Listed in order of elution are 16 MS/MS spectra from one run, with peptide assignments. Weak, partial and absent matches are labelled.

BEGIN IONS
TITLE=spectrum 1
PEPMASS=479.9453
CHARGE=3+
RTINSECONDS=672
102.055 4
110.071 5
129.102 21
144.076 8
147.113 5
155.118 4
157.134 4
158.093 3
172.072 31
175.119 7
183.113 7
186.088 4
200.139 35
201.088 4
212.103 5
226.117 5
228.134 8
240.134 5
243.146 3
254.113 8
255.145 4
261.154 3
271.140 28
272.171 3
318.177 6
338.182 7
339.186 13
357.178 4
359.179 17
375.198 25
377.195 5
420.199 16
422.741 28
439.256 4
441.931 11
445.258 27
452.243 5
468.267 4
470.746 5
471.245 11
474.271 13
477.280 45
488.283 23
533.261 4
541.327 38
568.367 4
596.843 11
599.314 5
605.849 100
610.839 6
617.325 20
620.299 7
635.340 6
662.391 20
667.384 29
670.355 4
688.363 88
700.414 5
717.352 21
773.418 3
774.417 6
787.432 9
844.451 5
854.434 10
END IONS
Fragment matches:
y1 +R	175.119
y2 +P	272.171
y8 2+	477.280
y9 2+ +K	541.327
y10 2+ +E	605.849
y11 2+ +L	662.391
y11 3+	441.931
b2 +NL	228.134
b3 +E	357.178
y1-NH3	158.093
y2-NH3	255.145
y10-H2O 2+	596.843
a2	200.139
p-NH3 3+	474.271
Imm-E	102.055
Possible sequences:
1. NLEKPRETVVPR (99%)
Molecular formula: C62H108N20O19 | Monoisotopic mass: 1436.8100 Da | Bond coverage: 6 of 11

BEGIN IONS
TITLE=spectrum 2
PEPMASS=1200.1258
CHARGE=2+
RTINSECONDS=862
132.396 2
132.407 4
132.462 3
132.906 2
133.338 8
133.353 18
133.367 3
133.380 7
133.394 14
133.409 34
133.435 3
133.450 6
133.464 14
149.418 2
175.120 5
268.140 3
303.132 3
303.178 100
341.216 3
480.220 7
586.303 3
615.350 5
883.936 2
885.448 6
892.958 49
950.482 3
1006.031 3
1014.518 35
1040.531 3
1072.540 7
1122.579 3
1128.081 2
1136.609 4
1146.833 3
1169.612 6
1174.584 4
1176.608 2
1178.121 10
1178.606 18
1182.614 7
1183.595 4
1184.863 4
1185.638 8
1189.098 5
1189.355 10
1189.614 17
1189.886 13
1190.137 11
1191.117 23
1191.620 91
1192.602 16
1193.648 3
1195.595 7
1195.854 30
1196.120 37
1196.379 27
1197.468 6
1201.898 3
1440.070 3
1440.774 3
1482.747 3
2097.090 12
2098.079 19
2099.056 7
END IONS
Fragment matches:
y1 +R	175.120
y2 +Q	303.178
y5 +PAD	586.303
y8 +PTT	885.448
y16 2+	892.958
y17 2+ +D	950.482
y18 2+ +K	1014.518
b5	615.350
b19	2097.090
y16-H2O 2+	883.936
b19-NH3 2+	1040.531
p-H2O 2+	1191.117
p-NH3 2+	1191.620
b19 13C	2098.079
Possible sequences:
1. KKDKDGNWVTSVRPTTPADQR (90%)
Molecular formula: C102H167N33O34 | Monoisotopic mass: 2398.2353 Da | Bond coverage: 7 of 20

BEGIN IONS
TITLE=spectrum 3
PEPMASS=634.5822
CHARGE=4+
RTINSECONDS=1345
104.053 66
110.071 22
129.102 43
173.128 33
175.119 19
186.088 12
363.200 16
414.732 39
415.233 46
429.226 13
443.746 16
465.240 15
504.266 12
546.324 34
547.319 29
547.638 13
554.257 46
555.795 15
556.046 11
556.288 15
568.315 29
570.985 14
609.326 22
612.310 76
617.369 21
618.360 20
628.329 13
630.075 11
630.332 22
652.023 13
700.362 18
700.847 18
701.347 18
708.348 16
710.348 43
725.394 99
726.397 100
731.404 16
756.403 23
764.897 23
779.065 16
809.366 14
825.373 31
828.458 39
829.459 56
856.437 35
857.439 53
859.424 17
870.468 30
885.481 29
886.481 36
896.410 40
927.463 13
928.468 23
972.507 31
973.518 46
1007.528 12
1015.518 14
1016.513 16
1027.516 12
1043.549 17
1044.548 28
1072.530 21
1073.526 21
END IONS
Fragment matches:
y1 +R	175.119
y4 +TYD	554.257
y6 +GV	710.348
y7 +D	825.373
y8 +A	896.410
y12 2+	700.847
y13 2+ +K	764.897
y19 4+	555.795
y20 3+ +D	779.065
b6	700.362
b8 +GI	870.468
b9 +H	1007.528
b9 2+	504.266
b10 2+ +K	568.315
b13 2+ +VNY	756.403
b15 3+ +KA	570.985
b16 3+ +D	609.326
b17 3+ +G	628.329
a2	173.128
p-H2O 4+	630.075
YKA internal	363.200
Imm-H	110.071
y19 4+ 13C	556.046
p-H2O 4+ 13C	630.332
y12 2+ 13C	701.347
Possible sequences:
1. SLDLRDGIHKVNYKADGVTYDR (99%)
Molecular formula: C110H175N33O36 | Monoisotopic mass: 2534.2877 Da | Bond coverage: 13 of 21
Probably co-isolated: RPSGVDIMASGPNAGTQLK, 3+, precursor 633.66. Ions: y5 546.324, b6 612.310, b7 725.394, y7 731.404, y8 828.458, b8 856.437, y9 885.481, y10 972.507, y11 1043.549

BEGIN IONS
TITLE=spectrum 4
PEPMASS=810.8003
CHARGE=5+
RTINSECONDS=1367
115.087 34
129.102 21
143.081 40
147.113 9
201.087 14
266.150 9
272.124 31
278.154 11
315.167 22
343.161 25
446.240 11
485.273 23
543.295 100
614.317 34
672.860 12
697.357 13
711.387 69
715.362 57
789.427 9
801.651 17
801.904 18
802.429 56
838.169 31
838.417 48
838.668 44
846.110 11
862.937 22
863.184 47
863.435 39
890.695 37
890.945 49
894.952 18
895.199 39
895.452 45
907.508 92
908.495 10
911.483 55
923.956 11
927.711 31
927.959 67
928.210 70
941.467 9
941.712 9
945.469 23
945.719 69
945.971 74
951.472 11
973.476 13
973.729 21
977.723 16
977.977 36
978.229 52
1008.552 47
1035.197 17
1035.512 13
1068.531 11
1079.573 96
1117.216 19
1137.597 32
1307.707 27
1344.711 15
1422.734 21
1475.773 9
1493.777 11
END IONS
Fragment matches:
y22 3+	846.110
y25 3+ +NSD	951.472
y29 3+	1117.216
b2 +AA	143.081
b3 +E	272.124
b4 +A	343.161
a2	115.087
Possible sequences:
1. AAEAMQVFVNHNSDQGPNGHGYRREESVEIEPVVKR (60%)
2. other (40%)
Probably co-isolated: KADGLETPVPAPPAMK, 2+, precursor 811.43. Ions: y1 147.113, y2 278.154, b3 315.167, y4 446.240, b5 485.273, y5 543.295, b6 614.317, y7 711.387, b7 715.362, y9 907.508, b9 911.483, y10 1008.552, b11 1079.573, y11 1137.597, y13 1307.707, b14 1344.711, y14 1422.734

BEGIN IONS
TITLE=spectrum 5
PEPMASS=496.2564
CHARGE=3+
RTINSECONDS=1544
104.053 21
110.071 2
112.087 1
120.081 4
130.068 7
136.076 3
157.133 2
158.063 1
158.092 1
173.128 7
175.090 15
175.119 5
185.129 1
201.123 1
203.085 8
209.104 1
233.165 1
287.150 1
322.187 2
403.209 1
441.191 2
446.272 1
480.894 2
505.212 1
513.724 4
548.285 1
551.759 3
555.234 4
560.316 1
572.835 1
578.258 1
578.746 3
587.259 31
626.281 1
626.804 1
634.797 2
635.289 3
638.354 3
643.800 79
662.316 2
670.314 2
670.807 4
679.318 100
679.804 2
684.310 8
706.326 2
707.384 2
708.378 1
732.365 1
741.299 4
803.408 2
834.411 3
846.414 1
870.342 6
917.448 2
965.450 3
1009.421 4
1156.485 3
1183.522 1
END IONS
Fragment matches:
y1 +R	175.119
y4 +EFP	548.285
y7 +GTQ	834.411
y8 +M	965.450
y9 2+ +H	551.759
b2 +SL	201.123
y1-NH3	158.092
a2	173.128
Imm-M	104.053
Imm-H	110.071
Imm-R-NH3	112.087
Imm-F	120.081
Possible sequences:
1. SLIAHMGTQEFPR (90%)
Molecular formula: C65H103N19O19S | Monoisotopic mass: 1485.7398 Da | Bond coverage: 6 of 12
Probably co-isolated: MALFREGENYCR, 3+, precursor 496.90. Ions: b2 203.085, y3 441.191, y4 555.234, y6 741.299, y7 870.342

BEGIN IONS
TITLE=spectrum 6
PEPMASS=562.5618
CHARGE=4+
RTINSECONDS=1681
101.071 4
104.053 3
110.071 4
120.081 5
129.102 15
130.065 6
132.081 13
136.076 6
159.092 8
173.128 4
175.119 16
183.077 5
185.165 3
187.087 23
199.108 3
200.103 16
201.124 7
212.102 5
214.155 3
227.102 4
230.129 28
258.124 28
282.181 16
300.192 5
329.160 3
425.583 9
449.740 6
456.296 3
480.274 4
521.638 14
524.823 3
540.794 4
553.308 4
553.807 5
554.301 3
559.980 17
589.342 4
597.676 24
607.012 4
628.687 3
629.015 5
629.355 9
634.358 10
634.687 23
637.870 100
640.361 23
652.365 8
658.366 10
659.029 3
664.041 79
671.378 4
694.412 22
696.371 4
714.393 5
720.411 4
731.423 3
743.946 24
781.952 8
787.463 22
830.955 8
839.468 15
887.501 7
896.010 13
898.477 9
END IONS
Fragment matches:
y1 +R	175.119
y12 2+	731.423
y13 2+ +T	781.952
y13 3+	521.638
y14 2+ +D	839.468
y14 3+	559.980
y15 2+ +I	896.010
y15 3+	597.676
y16 3+ +Q	640.361
y17 3+ +A	664.041
b2 +AW	258.124
b3 +A	329.160
y14-NH3 2+	830.955
y15-NH3 2+	887.501
a2	230.129
Imm-Q	101.071
Imm-H	110.071
Imm-W	159.092
Possible sequences:
1. AWAQIDTNALRHNLNVVRR (90%)
Molecular formula: C97H159N35O27 | Monoisotopic mass: 2246.2145 Da | Bond coverage: 7 of 18

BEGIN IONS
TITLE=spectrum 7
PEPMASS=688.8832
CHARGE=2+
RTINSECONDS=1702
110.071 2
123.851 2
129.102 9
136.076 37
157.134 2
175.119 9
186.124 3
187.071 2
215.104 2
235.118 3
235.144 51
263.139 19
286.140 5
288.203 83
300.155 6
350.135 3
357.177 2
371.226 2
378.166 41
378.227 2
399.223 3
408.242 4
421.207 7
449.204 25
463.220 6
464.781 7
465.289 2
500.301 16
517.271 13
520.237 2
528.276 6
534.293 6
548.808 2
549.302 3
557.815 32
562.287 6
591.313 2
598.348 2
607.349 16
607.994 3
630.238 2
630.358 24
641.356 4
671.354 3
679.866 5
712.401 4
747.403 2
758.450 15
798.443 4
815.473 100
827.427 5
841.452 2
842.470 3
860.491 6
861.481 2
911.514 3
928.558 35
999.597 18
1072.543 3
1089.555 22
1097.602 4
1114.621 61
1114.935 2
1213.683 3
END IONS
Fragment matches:
y1 +R	175.119
y2 +L	288.203
y4 +ND	517.271
y5 +L	630.358
y6 +K	758.450
y7 +G	815.473
y7 2+	408.242
y8 +L	928.558
y8 2+	464.781
y9 +A	999.597
y9 2+	500.301
y10 +D	1114.621
y10 2+	557.815
y11 +V	1213.683
y11 2+	607.349
b2 +YV	263.139
b3 +D	378.166
b4 +A	449.204
b5 +L	562.287
b7 +GK	747.403
b8 +L	860.491
b10 +ND	1089.555
y7-NH3	798.443
y10-NH3	1097.602
y10-H2O 2+	548.808
y10-NH3 2+	549.302
y11-H2O 2+	598.348
b8-H2O	842.470
a2	235.144
a4	421.207
a5	534.293
GK internal	186.124
DA internal	187.071
VD internal	215.104
VDA internal	286.140
DAL internal	300.155
DALG internal	357.177
VDAL internal	399.223
Imm-Y	136.076
Possible sequences:
1. YVDALGKLNDLR (99%)
Molecular formula: C61H101N17O19 | Monoisotopic mass: 1375.7460 Da | Bond coverage: 10 of 11

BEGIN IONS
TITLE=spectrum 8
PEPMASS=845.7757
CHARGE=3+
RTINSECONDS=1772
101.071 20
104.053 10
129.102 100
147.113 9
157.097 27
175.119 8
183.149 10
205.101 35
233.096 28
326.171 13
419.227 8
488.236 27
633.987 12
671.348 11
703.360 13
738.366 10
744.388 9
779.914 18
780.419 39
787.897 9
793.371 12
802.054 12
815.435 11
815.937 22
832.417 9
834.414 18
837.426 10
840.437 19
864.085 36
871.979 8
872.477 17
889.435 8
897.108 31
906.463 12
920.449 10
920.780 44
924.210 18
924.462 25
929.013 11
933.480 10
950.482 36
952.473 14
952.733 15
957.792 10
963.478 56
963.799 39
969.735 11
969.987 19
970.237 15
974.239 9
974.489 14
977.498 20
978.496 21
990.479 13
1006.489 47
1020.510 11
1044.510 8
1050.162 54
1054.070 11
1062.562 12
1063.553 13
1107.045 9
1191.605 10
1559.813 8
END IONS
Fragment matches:
y1 +K	147.113
y4 +SGQ	419.227
y9	963.478
y10 +V	1062.562
y15 2+	779.914
y17 2+ +LA	871.979
b7	793.371
b8 +L	906.463
b9 +A	977.498
b16 2+	815.435
y1-H2O	129.102
b8-NH3	889.435
Imm-Q	101.071
Imm-M	104.053
b16 2+ 13C	815.937
y17 2+ 13C	872.477
b9 13C	978.496
Possible sequences:
1. DGEKSYILAPTGLQVGMKVESGQK (90%)
Molecular formula: C110H183N29O37S | Monoisotopic mass: 2534.3050 Da | Bond coverage: 8 of 23

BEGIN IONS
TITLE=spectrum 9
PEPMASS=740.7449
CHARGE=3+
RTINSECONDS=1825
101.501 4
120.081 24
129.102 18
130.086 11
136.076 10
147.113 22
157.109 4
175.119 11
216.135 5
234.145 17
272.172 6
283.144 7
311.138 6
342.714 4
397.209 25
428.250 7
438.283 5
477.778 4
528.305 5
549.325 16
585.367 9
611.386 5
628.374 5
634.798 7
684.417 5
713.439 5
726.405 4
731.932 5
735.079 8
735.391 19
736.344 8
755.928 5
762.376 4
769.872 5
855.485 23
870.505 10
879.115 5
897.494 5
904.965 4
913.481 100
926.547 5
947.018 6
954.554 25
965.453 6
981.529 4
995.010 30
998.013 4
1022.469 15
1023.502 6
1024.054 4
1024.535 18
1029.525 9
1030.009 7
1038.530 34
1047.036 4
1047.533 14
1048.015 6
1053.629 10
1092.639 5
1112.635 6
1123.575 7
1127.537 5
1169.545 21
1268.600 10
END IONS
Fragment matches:
y1 +R	175.119
y8	870.505
y10 2+ +AR	549.325
b2 +FY	311.138
b9	1123.575
y1-H2O	157.109
y16-NH3 2+	897.494
a2	283.144
Imm-F	120.081
Imm-Y	136.076
Possible sequences:
1. FYVVEVRTEARGPEVILSR (60%)
2. other (40%)
Probably co-isolated: RAPIFVGGGVVFGPRPCDYSK, 3+, precursor 741.39. Ions: y1 147.113, y2 234.145, y3 397.209, b4 438.283, b6 684.417, b9 855.485, b10 954.554, y8 965.453, y9 1022.469, y10 1169.545, y11 1268.600

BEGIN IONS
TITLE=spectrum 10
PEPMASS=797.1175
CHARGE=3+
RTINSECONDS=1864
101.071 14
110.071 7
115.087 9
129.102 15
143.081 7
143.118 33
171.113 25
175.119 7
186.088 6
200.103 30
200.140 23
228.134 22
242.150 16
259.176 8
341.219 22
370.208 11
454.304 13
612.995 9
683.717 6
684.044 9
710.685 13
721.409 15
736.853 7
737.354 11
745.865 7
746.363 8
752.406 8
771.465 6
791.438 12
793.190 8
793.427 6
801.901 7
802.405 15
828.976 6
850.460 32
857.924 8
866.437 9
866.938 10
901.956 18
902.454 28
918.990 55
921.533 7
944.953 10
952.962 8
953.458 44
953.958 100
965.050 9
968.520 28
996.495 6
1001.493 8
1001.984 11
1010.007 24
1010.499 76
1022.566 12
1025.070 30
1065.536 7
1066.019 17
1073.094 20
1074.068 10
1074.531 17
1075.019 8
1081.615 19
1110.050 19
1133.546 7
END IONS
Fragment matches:
y1 +R	175.119
y16 2+	850.460
y17 2+ +H	918.990
y18 2+ +V	968.520
y19 2+ +L	1025.070
y19 3+	683.717
y20 2+ +I	1081.615
y20 3+	721.409
b2 +NI	228.134
b3 +I	341.219
b4 +L	454.304
y20-NH3 2+	1073.094
a2	200.140
p-NH3 3+	791.438
AGA internal	200.103
LAG internal	242.150
Imm-Q	101.071
Imm-H	110.071
Possible sequences:
1. NIILVHGEEKATQALAGALRER (90%)
Molecular formula: C103H177N33O32 | Monoisotopic mass: 2388.3237 Da | Bond coverage: 6 of 21

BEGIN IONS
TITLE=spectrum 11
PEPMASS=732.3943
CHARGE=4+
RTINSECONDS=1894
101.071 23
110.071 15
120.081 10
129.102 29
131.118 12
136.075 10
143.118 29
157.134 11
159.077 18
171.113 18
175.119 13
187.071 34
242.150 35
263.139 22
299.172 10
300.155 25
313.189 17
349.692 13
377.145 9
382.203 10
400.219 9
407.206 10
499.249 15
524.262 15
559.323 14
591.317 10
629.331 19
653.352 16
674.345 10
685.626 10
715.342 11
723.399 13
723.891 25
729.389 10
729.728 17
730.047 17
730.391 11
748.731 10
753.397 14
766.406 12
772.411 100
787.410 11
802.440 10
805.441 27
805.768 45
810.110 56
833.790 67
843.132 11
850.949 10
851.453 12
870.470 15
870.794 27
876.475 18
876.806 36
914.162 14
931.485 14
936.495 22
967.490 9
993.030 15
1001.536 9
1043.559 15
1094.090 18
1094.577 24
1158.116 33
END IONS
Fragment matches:
y1 +R	175.119
y5	559.323
y6 +D	674.345
y7 +K	802.440
y8 +E	931.485
y10 2+ +HI	591.317
y15 2+	936.495
y16 2+ +L	993.030
y17 2+ +T	1043.559
y18 2+ +T	1094.090
y18 3+	729.728
y19 3+ +A	753.397
y20 2+ +G	1158.116
y20 3+	772.411
y21 3+ +I	810.110
y22 3+ +A	833.790
y23 3+ +Q	876.475
y24 3+ +L	914.162
b2 +GE	187.071
b3 +L	300.155
b5 +QA	499.249
y3-NH3	400.219
y14-H2O 2+	870.470
a2	159.077
IG-CO internal	143.118
IG internal	171.113
LQ internal	242.150
LQA internal	313.189
Imm-Q	101.071
Imm-H	110.071
Imm-Y	136.075
y23 3+ 13C	876.806
Possible sequences:
1. GELQAIGATTLNEYRKHIEKDAALER (99%)
Molecular formula: C126H208N38O42 | Monoisotopic mass: 2925.5308 Da | Bond coverage: 16 of 25

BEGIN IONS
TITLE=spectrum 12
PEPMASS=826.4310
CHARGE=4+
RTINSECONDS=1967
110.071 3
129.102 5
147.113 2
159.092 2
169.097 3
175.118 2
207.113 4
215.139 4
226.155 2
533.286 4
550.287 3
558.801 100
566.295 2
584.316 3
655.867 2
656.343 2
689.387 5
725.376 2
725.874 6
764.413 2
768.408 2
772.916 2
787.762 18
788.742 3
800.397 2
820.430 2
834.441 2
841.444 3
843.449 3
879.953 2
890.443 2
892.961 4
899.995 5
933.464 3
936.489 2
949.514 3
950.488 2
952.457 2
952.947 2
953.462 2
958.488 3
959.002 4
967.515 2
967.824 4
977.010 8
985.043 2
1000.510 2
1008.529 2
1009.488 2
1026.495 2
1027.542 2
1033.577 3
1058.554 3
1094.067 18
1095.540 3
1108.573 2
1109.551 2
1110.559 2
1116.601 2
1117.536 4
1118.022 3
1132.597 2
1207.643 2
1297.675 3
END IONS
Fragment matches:
y1 +R	175.118
y4 +QMV	533.286
y9	1116.601
y9 2+	558.801
y13 2+	772.916
y14 2+ +H	841.444
y16 2+ +SF	958.488
y18 2+ +TV	1058.554
y22 3+	843.449
y25 3+ +PKF	967.515
b8	890.443
b16 2+	879.953
b17 2+ +L	936.489
b20 2+ +TVD	1094.067
y9-NH3 2+	550.287
y13-NH3 2+	764.413
b19-H2O 2+	1027.542
a2	207.113
PA internal	169.097
LT internal	215.139
PK internal	226.155
PRKSD internal	584.316
PAPKFD internal	656.343
Imm-H	110.071
Possible sequences:
1. SFPAPKFDPTVTVSFHLTVDPRKSDQMVR (90%)
Molecular formula: C149H232N40O43S | Monoisotopic mass: 3301.6918 Da | Bond coverage: 11 of 28

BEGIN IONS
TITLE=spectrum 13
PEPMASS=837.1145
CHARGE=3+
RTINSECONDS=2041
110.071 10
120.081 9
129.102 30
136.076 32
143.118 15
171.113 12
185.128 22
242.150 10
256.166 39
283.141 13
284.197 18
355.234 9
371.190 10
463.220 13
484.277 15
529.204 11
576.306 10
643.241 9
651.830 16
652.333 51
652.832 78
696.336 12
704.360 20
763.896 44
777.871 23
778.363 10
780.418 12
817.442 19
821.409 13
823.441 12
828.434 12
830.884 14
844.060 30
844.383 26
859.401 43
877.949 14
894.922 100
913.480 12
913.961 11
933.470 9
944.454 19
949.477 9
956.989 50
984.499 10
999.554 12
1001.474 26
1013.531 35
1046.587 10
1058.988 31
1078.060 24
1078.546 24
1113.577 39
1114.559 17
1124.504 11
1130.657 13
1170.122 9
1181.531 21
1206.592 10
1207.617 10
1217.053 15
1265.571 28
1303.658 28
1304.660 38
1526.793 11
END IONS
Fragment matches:
y13	1526.793
y13 2+	763.896
y14 2+ +D	821.409
y15 2+ +L	877.949
y16 2+ +A	913.480
y17 2+ +S	956.989
y18 2+ +I	1013.531
y19 2+ +E	1078.060
y20 2+ +A	1113.577
y21 2+ +I	1170.122
b2 +GL	171.113
b3 +I	284.197
b4 +A	355.234
b5 +E	484.277
y1-H2O	129.102
a2	143.118
Imm-F	120.081
Imm-Y	136.076
Possible sequences:
1. GLIAEISALDPEDKYGFAKKSEK (90%)
Molecular formula: C113H181N27O37 | Monoisotopic mass: 2508.3112 Da | Bond coverage: 9 of 22
Probably co-isolated: LGYELQLPANMDNVAYYGRGPEENYADRK, 4+, precursor 837.40. Ions: b4 463.220, b5 576.306, b6 704.360, b7 817.442

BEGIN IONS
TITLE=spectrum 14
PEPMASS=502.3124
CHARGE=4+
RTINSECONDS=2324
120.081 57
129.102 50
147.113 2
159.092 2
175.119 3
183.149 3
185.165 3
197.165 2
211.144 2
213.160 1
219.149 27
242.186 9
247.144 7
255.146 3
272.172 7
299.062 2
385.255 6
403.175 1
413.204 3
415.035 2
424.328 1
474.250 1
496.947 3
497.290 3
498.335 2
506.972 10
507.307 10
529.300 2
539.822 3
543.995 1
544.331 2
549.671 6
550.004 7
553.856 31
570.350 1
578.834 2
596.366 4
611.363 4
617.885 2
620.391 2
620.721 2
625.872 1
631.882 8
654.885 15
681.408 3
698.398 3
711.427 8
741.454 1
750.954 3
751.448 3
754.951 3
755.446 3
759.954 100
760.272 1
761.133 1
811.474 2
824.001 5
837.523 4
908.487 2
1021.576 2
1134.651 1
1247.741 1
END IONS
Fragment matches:
y1 +R	175.119
y2 +P	272.172
y3 +L	385.255
y4 +I	498.335
y7 +PEL	837.523
y9 2+ +IR	553.856
y10 2+ +D	611.363
y11 2+ +S	654.885
y12 2+ +L	711.427
y13 2+ +P	759.954
y13 3+	506.972
y14 2+ +K	824.001
y14 3+	549.671
y16 3+ +VL	620.391
b2 +FV	247.144
b9 2+	507.307
b12 2+ +RPE	698.398
b13 2+ +L	754.951
y2-NH3	255.146
y13-H2O 2+	750.954
y13-NH3 2+	751.448
a2	219.149
PL-CO internal	183.149
VL-CO internal	185.165
PL internal	211.144
VL internal	213.160
LK internal	242.186
PLSD internal	413.204
Imm-F	120.081
y14 3+ 13C	550.004
y16 3+ 13C	620.721
b13 2+ 13C	755.446
Possible sequences:
1. FVLKPLSDIRPELILPR (99%)
Molecular formula: C95H160N24O23 | Monoisotopic mass: 2005.2088 Da | Bond coverage: 15 of 16

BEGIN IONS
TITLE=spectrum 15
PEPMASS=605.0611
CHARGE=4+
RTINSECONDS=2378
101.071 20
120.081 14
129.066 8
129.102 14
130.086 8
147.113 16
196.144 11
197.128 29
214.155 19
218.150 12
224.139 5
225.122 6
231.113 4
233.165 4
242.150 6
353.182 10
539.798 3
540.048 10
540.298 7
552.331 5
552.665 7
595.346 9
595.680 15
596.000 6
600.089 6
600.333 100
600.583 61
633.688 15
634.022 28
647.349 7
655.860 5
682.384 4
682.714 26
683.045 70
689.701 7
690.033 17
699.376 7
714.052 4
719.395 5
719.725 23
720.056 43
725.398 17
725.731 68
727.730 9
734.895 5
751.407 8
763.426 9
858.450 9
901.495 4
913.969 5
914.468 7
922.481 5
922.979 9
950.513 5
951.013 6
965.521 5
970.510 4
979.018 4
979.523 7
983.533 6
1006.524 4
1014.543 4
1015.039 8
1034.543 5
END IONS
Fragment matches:
y1 +K	147.113
y9	983.533
y12 2+ +DIV	655.860
y13 2+ +S	699.376
y14 2+ +A	734.895
y1-H2O	129.102
y1-NH3	130.086
y9-H2O	965.521
y12-NH3 2+	647.349
a2	233.165
Imm-F	120.081
Possible sequences:
1. IFNPTDFNASDIVSTFKKGGMK (90%)
Molecular formula: C109H169N27O33S | Monoisotopic mass: 2416.2097 Da | Bond coverage: 5 of 21

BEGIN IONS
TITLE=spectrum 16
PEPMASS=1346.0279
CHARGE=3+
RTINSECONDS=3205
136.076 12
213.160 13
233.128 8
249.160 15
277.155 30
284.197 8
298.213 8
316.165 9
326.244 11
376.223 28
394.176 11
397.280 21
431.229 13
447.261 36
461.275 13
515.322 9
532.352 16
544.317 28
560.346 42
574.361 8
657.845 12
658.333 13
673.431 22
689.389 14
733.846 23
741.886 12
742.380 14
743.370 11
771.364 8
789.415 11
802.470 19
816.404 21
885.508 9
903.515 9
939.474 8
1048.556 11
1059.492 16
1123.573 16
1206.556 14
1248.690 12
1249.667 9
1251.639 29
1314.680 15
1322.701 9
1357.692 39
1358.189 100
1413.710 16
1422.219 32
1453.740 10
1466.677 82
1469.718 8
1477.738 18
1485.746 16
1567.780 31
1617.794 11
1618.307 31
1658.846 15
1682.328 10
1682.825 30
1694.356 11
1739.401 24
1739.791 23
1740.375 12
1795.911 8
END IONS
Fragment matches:
y7	816.404
y10 +GAD	1059.492
y11 +F	1206.556
y13 +PY	1466.677
y13 2+	733.846
y23 2+	1251.639
y25 2+ +PD	1357.692
y27 2+ +QQ	1485.746
y29 2+ +TY	1617.794
y30 2+ +E	1682.328
b2 +LY	277.155
b3 +V	376.223
b4 +A	447.261
b5 +L	560.346
b6 +L	673.431
b7 +E	802.470
b8 +T	903.515
b11 +YQQ	1322.701
b8-H2O	885.508
a2	249.160
a5	532.352
LV internal	213.160
VAL internal	284.197
ALL internal	298.213
VALL internal	397.280
Imm-Y	136.076
y25 2+ 13C	1358.189
y29 2+ 13C	1618.307
y30 2+ 13C	1682.825
Possible sequences:
1. LYVALLETYQQPDGSIRIPEALVPYFGADCIRPEQA (90%)
Molecular formula: C184H283N45O55S | Monoisotopic mass: 4035.0452 Da | Bond coverage: 14 of 35

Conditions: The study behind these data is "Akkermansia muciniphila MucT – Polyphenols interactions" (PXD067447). The analysed material came from Akkermansia muciniphila ATCC BAA-835. Sample details: strain: MucT (ATCC BAA-835); material: cells; medium: basal medium; treatment: vehicle control; time: 12 h. The peptides come from proteins digested with trypsin. Fragmentation was carried out by HCD, with Orbitrap Exploris 480 as the instrument.